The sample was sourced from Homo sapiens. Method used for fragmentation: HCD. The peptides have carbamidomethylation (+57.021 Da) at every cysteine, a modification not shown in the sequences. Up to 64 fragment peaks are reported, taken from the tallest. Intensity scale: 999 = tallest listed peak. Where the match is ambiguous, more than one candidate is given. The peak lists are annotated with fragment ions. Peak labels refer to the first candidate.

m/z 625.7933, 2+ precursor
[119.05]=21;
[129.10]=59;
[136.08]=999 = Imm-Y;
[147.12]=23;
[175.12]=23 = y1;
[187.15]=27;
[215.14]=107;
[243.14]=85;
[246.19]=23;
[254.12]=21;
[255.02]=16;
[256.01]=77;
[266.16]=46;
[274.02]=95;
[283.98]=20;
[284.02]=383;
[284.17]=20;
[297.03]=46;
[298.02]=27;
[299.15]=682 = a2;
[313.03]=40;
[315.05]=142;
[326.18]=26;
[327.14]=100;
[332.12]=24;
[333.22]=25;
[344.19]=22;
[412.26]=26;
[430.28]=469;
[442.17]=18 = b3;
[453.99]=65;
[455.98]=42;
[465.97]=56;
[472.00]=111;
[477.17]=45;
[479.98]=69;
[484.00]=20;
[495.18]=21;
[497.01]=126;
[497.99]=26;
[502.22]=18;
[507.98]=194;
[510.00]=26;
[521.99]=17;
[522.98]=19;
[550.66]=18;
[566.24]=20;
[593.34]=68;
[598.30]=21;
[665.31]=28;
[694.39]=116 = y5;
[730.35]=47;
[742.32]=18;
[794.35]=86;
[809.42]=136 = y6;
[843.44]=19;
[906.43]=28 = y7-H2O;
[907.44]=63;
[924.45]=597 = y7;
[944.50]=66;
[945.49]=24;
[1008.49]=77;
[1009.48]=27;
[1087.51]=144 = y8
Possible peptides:
#1 YYDN[Deamidated]KYIDR (high)
Mods: deamidation on N4 | Molecular formula: C57H79N13O19 | Share of listed intensity explained: 45% | Bonds covered: 5 of 8 | Measured neutral mass: 1249.572 Da | Order not shown by the fragments: K5-D8